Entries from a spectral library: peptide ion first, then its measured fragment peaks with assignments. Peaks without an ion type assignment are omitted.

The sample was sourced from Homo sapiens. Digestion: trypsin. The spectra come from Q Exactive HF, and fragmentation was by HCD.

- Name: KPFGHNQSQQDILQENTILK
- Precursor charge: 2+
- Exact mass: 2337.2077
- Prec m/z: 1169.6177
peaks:
129.102[64.75%] "y1-H2O"
130.086[21.46%] "y1-NH3"
147.113[47.71%] "y1"
216.098[33.86%] "int. QS"
226.154[25.42%] "b2"
242.150[37.96%] "int. LQ"
258.109[26.07%] "int. QE"
260.197[72.22%] "y2"
329.181[19.93%] "int. NTI"
355.211[46.61%] "b3-H2O"
372.150[23.78%] "int. QQD"
373.224[20.57%] "b3"
373.280[34.03%] "y3"
430.245[26.34%] "b4"
439.211[18.65%] "int. PFGH"
474.329[47.83%] "y4"
567.305[51.32%] "b5"
568.271[28.10%] "b10-NH3++"
588.372[44.29%] "y5"
625.782[35.96%] "b11-NH3++"
634.295[100.00%] "b11++"
664.316[20.30%] "b6-NH3"
681.345[46.95%] "b6"
682.331[38.55%] "b12-NH3++"
690.836[71.29%] "b12++"
717.415[45.21%] "y6"
747.382[48.93%] "b13++"
809.407[31.15%] "b7"
811.409[39.21%] "b14++"
845.476[35.72%] "y7"
875.939[18.80%] "b15++"
958.558[35.11%] "y8"
974.465[23.08%] "b17-H2O++"
974.975[44.34%] "b17-H2O++ M+1"
983.480[29.83%] "b17++"
1024.487[43.95%] "b9"
1071.643[24.11%] "y9"
1161.100[31.42%] "parent-NH3++"
1267.583[79.15%] "b11"
1380.664[74.80%] "b12"
1476.714[31.57%] "b13-NH3"
1493.747[84.96%] "b13"
1621.800[24.06%] "b14"
1622.798[36.79%] "b14 M+1"
Assignment confidence: 0.99

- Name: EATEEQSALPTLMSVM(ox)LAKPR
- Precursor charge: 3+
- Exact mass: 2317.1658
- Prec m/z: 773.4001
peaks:
173.092[52.32%] "a2"
175.119[76.03%] "y1"
183.077[48.01%] "b2-H2O"
201.087[43.05%] "b2"
269.126[19.15%] "int. QSA-H2O"
272.173[69.06%] "y2"
284.125[51.08%] "b3-H2O"
287.135[31.64%] "int. QSA"
294.182[38.89%] "int. LPT-H2O"
312.192[30.97%] "int. LPT"
360.142[23.90%] "int. TEE"
400.268[37.45%] "y3"
413.169[19.89%] "b4-H2O"
471.305[31.04%] "y4"
584.389[29.62%] "y5"
667.429[33.81%] "y6-CH4SO"
680.380[57.44%] "y12++"
731.431[21.67%] "y6"
853.527[57.90%] "y8-CH4SO"
917.527[62.35%] "y8"
984.571[53.31%] "y9-CH4SO"
1048.566[38.87%] "y9"
1295.754[100.00%] "y12-CH4SO"
1359.758[56.25%] "y12"
Assignment confidence: 0.99

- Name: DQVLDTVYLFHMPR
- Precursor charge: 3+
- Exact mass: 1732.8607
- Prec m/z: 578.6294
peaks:
120.081[24.77%] "imm F"
136.076[32.69%] "imm Y"
158.093[6.48%] "y1-NH3"
173.129[16.36%] "int. TV-CO"
175.119[32.79%] "y1"
183.113[12.99%] "int. TV-H2O"
185.165[20.85%] "int. VL-CO"
199.072[14.77%] "int. DT-H2O"
201.123[15.04%] "int. TV"
213.160[9.82%] "int. VL"
216.098[37.65%] "a2"
217.082[13.57%] "int. DT"
226.082[19.03%] "b2-H2O"
227.066[33.45%] "b2-NH3"
229.119[17.82%] "int. LD"
244.093[100.00%] "b2"
249.160[9.75%] "int. YL-CO"
255.145[11.66%] "y2-NH3"
269.107[8.33%] "int. HM"
270.639[6.88%] "y4++"
272.172[33.18%] "y2"
277.155[6.79%] "int. YL"
285.135[12.73%] "int. FH"
298.140[27.32%] "int. DTV-H2O"
312.155[19.62%] "int. LDT-H2O"
316.150[7.73%] "int. DTV"
330.166[15.99%] "int. LDT"
343.160[8.43%] "b3"
344.172[13.67%] "y5++"
398.218[10.50%] "int. LFH"
403.212[24.94%] "y3"
416.175[11.91%] "int. FHM"
482.247[8.44%] "y7++"
540.270[39.48%] "y4"
561.279[6.32%] "int. YLFH"
687.340[54.35%] "y5"
800.424[43.09%] "y6"
963.489[68.80%] "y7"
1062.553[11.18%] "y8"
1163.606[8.04%] "y9"
1278.625[9.77%] "y10"
Assignment confidence: 0.99